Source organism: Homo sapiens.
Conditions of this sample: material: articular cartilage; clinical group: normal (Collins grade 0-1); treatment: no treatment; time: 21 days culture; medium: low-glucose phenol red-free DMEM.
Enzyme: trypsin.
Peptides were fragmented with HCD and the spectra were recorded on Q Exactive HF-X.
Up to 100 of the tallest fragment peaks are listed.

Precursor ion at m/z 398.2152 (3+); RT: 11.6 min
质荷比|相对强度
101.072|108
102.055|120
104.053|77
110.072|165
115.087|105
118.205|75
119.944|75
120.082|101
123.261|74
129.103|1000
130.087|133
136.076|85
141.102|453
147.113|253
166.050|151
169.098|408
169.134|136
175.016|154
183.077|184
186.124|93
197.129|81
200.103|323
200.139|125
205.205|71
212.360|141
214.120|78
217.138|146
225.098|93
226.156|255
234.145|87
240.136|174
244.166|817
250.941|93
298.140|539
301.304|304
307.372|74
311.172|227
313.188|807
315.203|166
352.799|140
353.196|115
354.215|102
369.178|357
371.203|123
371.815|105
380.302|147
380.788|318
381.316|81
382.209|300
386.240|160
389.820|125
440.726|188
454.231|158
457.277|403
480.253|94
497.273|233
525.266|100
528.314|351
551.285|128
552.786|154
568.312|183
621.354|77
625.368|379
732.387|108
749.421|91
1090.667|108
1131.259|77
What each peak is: 147.113 -> y1 +K; 234.145 -> y2 +S; 371.203 -> y3 +H; 621.354 -> y5 +LH; 311.172 -> y5²⁺; 440.726 -> y7²⁺ +MQ; 497.273 -> y8²⁺ +I; 200.103 -> b2 +AQ; 313.188 -> b3 +I; 480.253 -> b8²⁺; 129.103 -> y1-H2O; 130.087 -> y1-NH3; 353.196 -> y3-H2O; 732.387 -> y6-NH3; 552.786 -> y9-NH3²⁺; 183.077 -> b2-NH3; 101.072 -> immonium Q; 104.053 -> immonium M; 110.072 -> immonium H
Plausible peptides:
1. AQIMQLHHSK - 99%
Elemental formula: C51H85N17O14S
Calculated mass: 1191.6183 Da
Mass error: +4.6 ppm
Protein: Superoxide dismutase [Mn], mitochondrial (SOD2, P04179)
Position in protein: 44-53
Taxon: Homo sapiens
Peptide ends: one end was not made by the enzyme
Stretches of unproven order: A1-Q2, M4-Q5, L6-H7